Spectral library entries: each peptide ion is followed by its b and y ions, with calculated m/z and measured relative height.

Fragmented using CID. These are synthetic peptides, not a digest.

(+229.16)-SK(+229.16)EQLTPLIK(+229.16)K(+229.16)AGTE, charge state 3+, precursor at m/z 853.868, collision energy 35
```
m/z 402.255, intensità 12 b(3)++
m/z 466.284, intensità 33 b(4)++
m/z 522.826, intensità 42 b(5)++
m/z 546.345, intensità 8 y(6)++
m/z 573.350, intensità 87 b(6)++
m/z 602.887, intensità 12 y(7)++
m/z 621.877, intensità 21 b(7)++
m/z 659.429, intensità 8 y(8)++
m/z 674.460, intensità 17 b(2)
m/z 678.419, intensità 54 b(8)++
m/z 707.955, intensità 100 y(9)++
m/z 734.425, intensità 46 y(5)
m/z 758.479, intensità 50 y(10)++
m/z 803.503, intensità 33 b(3)
m/z 815.021, intensità 21 y(11)++
m/z 879.050, intensità 12 y(12)++
m/z 913.590, intensità 37 b(10)++
m/z 931.561, intensità 29 b(4)
m/z 943.572, intensità 8 y(13)++
m/z 1044.645, intensità 29 b(5)
m/z 1091.682, intensità 46 y(6)
m/z 1122.201, intensità 12 y(14)++
m/z 1127.737, intensità 21 b(12)++
m/z 1145.693, intensità 54 b(6)
m/z 1204.767, intensità 54 y(7)
m/z 1206.772, intensità 4 b(14)++
m/z 1317.851, intensità 12 y(8)
m/z 1355.830, intensità 12 b(8)
m/z 1414.903, intensità 50 y(9)
m/z 1468.914, intensità 8 b(9)
m/z 1515.951, intensità 12 y(10)
m/z 1757.094, intensità 4 y(12)
```

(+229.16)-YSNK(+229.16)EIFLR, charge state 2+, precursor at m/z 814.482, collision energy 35
```
m/z 288.203, intensità 4 y(2)
m/z 393.234, intensità 14 b(1)
m/z 435.271, intensità 11 y(3)
m/z 476.287, intensità 3 b(4)++
m/z 480.266, intensità 6 b(2)
m/z 517.832, intensità 6 y(6)++
m/z 540.808, intensità 40 b(5)++
m/z 548.355, intensità 86 y(4)
m/z 574.853, intensità 8 y(7)++
m/z 594.308, intensità 10 b(3)
m/z 597.350, intensità 36 b(6)++
m/z 618.369, intensità 20 y(8)++
m/z 670.884, intensità 97 b(7)++
m/z 677.398, intensità 13 y(5)
m/z 727.426, intensità 100 b(8)++
m/z 951.566, intensità 15 b(4)
m/z 1034.656, intensità 12 y(6)
m/z 1080.609, intensità 93 b(5)
m/z 1148.699, intensità 11 y(7)
m/z 1193.693, intensità 20 b(6)
m/z 1235.731, intensità 46 y(8)
m/z 1340.761, intensità 24 b(7)
m/z 1453.846, intensità 54 b(8)
```

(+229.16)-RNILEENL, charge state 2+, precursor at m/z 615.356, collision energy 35
```
m/z 246.145, intensità 1 y(2)
m/z 363.745, intensità 4 b(4)++
m/z 386.271, intensità 2 b(1)
m/z 428.266, intensità 25 b(5)++
m/z 492.787, intensità 23 b(6)++
m/z 500.314, intensità 6 b(2)
m/z 549.809, intensità 100 b(7)++
m/z 726.482, intensità 6 b(4)
m/z 730.398, intensità 5 y(6)
m/z 844.441, intensità 3 y(7)
m/z 855.525, intensità 5 b(5)
m/z 984.568, intensità 5 b(6)
```

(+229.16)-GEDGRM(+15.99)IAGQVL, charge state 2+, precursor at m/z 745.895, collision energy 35
```
m/z 531.261, intensità 100 b(3)
m/z 630.814, intensità 50 b(10)++
m/z 680.348, intensità 67 b(11)++
m/z 960.530, intensità 67 y(9)
```

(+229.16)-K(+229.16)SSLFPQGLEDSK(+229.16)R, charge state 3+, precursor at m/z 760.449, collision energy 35
```
m/z 310.208, intensità 65 y(3)++
m/z 337.734, intensità 5 b(2)++
m/z 367.722, intensità 26 y(4)++
m/z 381.250, intensità 21 b(3)++
m/z 437.792, intensità 40 b(4)++
m/z 488.785, intensità 7 y(6)++
m/z 511.326, intensità 77 b(5)++
m/z 517.296, intensità 12 y(7)++
m/z 532.377, intensità 2 y(2)
m/z 559.852, intensità 14 b(6)++
m/z 581.325, intensità 5 y(8)++
m/z 587.428, intensità 23 b(1)
m/z 619.409, intensità 33 y(3)
m/z 623.882, intensità 28 b(7)++
m/z 629.851, intensità 100 y(9)++
m/z 652.392, intensità 28 b(8)++
m/z 674.460, intensità 9 b(2)
m/z 703.385, intensità 28 y(10)++
m/z 708.934, intensità 40 b(9)++
m/z 734.436, intensità 21 y(4)
m/z 773.456, intensità 12 b(10)++
m/z 803.444, intensità 16 y(12)++
m/z 830.969, intensità 26 b(11)++
m/z 846.960, intensità 33 y(13)++
m/z 863.478, intensità 14 y(5)
m/z 874.576, intensità 26 b(4)
m/z 976.562, intensità 12 y(6)
m/z 1021.645, intensità 58 b(5)
m/z 1033.584, intensità 19 y(7)
m/z 1053.114, intensità 65 b(13)++
m/z 1161.642, intensità 12 y(8)
m/z 1246.756, intensità 7 b(7)
m/z 1258.695, intensità 35 y(9)
m/z 1405.764, intensità 7 y(10)
m/z 1545.904, intensità 9 b(10)
m/z 1660.931, intensità 35 b(11)
m/z 1692.912, intensità 2 y(13)
```

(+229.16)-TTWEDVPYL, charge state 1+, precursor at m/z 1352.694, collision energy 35
```
m/z 432.266, intensità 1 b(2)
m/z 618.345, intensità 3 b(3)
m/z 747.387, intensità 7 b(4)
m/z 862.414, intensità 100 b(5)
m/z 961.483, intensità 85 b(6)
m/z 1058.536, intensità 3 b(7)
m/z 1221.599, intensità 11 b(8)
```

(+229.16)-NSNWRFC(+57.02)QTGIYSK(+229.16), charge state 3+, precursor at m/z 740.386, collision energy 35
```
m/z 344.213, intensità 10 b(1)
m/z 376.276, intensità 40 y(1)
m/z 444.238, intensità 10 b(5)++
m/z 463.308, intensità 50 y(2)
m/z 545.288, intensità 10 b(3)
m/z 597.787, intensità 10 b(7)++
m/z 626.371, intensità 80 y(3)
m/z 661.817, intensità 10 b(8)++
m/z 712.341, intensità 100 b(9)++
m/z 731.367, intensità 80 b(4)
m/z 796.477, intensità 50 y(5)
m/z 797.393, intensità 60 b(11)++
m/z 837.935, intensità 20 y(11)++
m/z 878.925, intensità 40 b(12)++
m/z 894.956, intensità 20 y(12)++
m/z 897.524, intensità 30 y(6)
m/z 922.441, intensità 30 b(13)++
m/z 938.472, intensità 40 y(13)++
m/z 1025.583, intensità 10 y(7)
m/z 1034.537, intensità 60 b(6)
m/z 1322.626, intensità 10 b(8)
```

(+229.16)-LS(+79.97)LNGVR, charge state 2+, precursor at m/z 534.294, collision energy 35
```
m/z 175.119, intensità 48 y(1)
m/z 274.187, intensità 8 y(2)
m/z 331.209, intensità 56 y(3)
m/z 343.254, intensità 22 b(1)
m/z 445.252, intensità 24 y(4)
m/z 510.253, intensità 36 b(2)
m/z 558.336, intensità 100 y(5)
m/z 623.337, intensità 7 b(3)
m/z 725.334, intensità 10 y(6)
m/z 737.380, intensità 22 b(4)
m/z 794.401, intensità 13 b(5)
m/z 893.469, intensità 34 b(6)
```

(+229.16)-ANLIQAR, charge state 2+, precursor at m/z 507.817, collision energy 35
```
m/z 175.119, intensità 33 y(1)
m/z 244.153, intensità 1 y(4)++
m/z 246.156, intensità 4 y(2)
m/z 301.207, intensità 15 b(1)
m/z 357.716, intensità 2 y(6)++
m/z 374.215, intensità 8 y(3)
m/z 415.250, intensità 22 b(2)
m/z 487.299, intensità 26 y(4)
m/z 528.334, intensità 82 b(3)
m/z 600.383, intensità 14 y(5)
m/z 641.418, intensità 100 b(4)
m/z 714.426, intensità 34 y(6)
m/z 769.477, intensità 74 b(5)
m/z 840.514, intensità 49 b(6)
```

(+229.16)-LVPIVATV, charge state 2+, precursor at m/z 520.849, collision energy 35
```
m/z 219.134, intensità 43 y(2)
m/z 290.171, intensità 18 y(3)
m/z 389.239, intensità 14 y(4)
m/z 442.323, intensità 14 b(2)
m/z 599.376, intensità 11 y(6)
m/z 652.460, intensità 32 b(4)
m/z 751.528, intensità 54 b(5)
m/z 822.565, intensità 100 b(6)
```

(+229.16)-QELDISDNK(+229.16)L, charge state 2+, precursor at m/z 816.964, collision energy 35
```
m/z 358.229, intensità 13 b(1)
m/z 487.271, intensità 26 b(2)
m/z 489.360, intensità 7 y(2)
m/z 600.355, intensità 14 b(3)
m/z 603.403, intensità 84 y(3)
m/z 715.382, intensità 100 b(4)
m/z 718.430, intensità 9 y(4)
m/z 751.417, intensità 28 b(9)++
m/z 805.462, intensità 23 y(5)
m/z 828.466, intensità 13 b(5)
m/z 915.498, intensità 7 b(6)
m/z 918.546, intensità 69 y(6)
m/z 1030.525, intensità 76 b(7)
m/z 1033.573, intensità 21 y(7)
m/z 1144.568, intensità 5 b(8)
m/z 1146.657, intensità 23 y(8)
m/z 1275.699, intensità 15 y(9)
```

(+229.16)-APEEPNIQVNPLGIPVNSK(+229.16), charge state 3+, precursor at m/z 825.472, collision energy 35
```
m/z 301.207, intensità 2 b(1)
m/z 376.276, intensità 4 y(1)
m/z 387.240, intensità 5 y(5)++
m/z 463.308, intensità 3 y(2)
m/z 527.303, intensità 1 b(3)
m/z 577.351, intensità 16 y(3)
m/z 634.382, intensità 4 y(10)++
m/z 656.345, intensità 9 b(4)
m/z 676.419, intensità 2 y(4)
m/z 683.916, intensità 2 y(11)++
m/z 747.946, intensità 2 y(12)++
m/z 773.472, intensità 100 y(5)
m/z 804.488, intensità 18 y(13)++
m/z 867.441, intensità 5 b(6)
m/z 886.556, intensità 5 y(6)
m/z 943.577, intensità 10 y(7)
m/z 980.525, intensità 12 b(7)
m/z 1039.078, intensità 1 y(17)++
m/z 1056.661, intensità 2 y(8)
m/z 1087.605, intensità 2 y(18)++
m/z 1108.584, intensità 6 b(8)
m/z 1153.714, intensità 9 y(9)
m/z 1207.652, intensità 14 b(9)
m/z 1267.757, intensità 5 y(10)
m/z 1321.695, intensità 19 b(10)
m/z 1494.884, intensità 1 y(12)
m/z 1701.937, intensità 2 b(14)
```